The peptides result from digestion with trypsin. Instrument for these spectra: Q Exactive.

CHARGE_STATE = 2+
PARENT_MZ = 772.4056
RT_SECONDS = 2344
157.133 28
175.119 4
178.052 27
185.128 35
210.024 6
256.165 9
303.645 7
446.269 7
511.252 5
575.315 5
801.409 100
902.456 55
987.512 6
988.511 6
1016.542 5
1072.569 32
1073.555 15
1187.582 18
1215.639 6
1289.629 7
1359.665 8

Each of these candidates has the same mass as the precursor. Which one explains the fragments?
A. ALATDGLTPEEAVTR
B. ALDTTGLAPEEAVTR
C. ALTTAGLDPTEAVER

Option A. Matched b and y ions stand at 10 for A, 6 for B and 4 for C.

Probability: 0.99
Fragment matches: a2+ 157.133 | y1+ 175.119 | b2+ 185.128 | b3+ 256.165 | y4+ 446.269 | b6-H2O+ 511.252 | y5+ 575.315 | y7+ 801.409 | y8+ 902.456 | y10+ 1072.569 | y11+ 1187.582 | y13+ 1359.665